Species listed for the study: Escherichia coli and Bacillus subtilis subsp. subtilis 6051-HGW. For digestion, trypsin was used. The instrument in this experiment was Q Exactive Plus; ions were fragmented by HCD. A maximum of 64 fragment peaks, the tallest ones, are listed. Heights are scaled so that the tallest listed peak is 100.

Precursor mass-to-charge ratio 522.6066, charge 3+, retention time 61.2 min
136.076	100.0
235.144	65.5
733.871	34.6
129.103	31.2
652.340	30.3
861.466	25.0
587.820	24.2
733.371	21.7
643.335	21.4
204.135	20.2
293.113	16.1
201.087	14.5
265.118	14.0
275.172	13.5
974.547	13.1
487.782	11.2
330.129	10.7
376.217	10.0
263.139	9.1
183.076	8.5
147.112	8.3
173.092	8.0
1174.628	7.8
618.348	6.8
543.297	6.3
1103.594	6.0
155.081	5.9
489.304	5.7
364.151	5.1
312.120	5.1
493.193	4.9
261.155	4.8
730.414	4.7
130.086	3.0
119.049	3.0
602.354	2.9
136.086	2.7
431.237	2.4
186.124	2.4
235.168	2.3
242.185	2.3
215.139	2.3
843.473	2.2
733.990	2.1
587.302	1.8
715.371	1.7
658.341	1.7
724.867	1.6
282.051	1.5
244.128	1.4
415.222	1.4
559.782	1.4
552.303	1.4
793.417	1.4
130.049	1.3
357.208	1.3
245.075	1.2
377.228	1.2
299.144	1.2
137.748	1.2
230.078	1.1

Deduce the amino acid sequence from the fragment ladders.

The precursor's neutral mass is 1564.798 Da, given m/z 522.6066 and charge 3+.

The y series is read from the C-terminus and starts from water plus a proton (19.018):
y1 147.112: +128.094 = K
y2 204.135: +57.023 = G
y3 275.172: +71.037 = A
y4 376.217: +101.045 = T
y5 489.304: +113.087 = L/I
y6 618.348: +129.044 = E
y7 733.371: +115.023 = D
y8 861.466: +128.095 = K
y9 974.547: +113.081 = L/I
y10 1103.594: +129.047 = E
y11 1174.628: +71.034 = A
Last y -> MH+ (whole peptide): 391.18 = an unassigned stretch

That gives {391.18}AELKDELTAGK; these steps do not settle the rest. L = Leu or Ile.

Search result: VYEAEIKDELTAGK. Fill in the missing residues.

391.18: VYE, 391.174 by calculation
Total: 1564.798 Da calculated, 1564.798 Da from the precursor.

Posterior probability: 99%
Peak identities: y1-H2O 129.10; y1-NH3 130.09; Y immonium 136.08; y1 147.11; internal TA-H2O 155.08; internal TA 173.09; internal EA-H2O 183.08; y2-H2O 186.12; internal EA 201.09; y2 204.14; internal LT 215.14; a2 235.14; internal IK 242.19; internal KD 244.13; internal DE 245.08; b2 263.14; internal YE-CO 265.12; y3 275.17; internal YE 293.11; internal EAE-H2O 312.12; internal EAE 330.13; internal YEA 364.15; y4 376.22; y8++ 431.24; y9++ 487.78; y5 489.30; internal YEAE 493.19; y10-H2O++ 543.30; y10++ 552.30; y11++ 587.82; y6 618.35; y12-H2O++ 643.34; y12++ 652.34; y13-H2O++ 724.87; y7 733.37; y13++ 733.87; y8 861.47; y9 974.55; y10 1103.59; y11 1174.63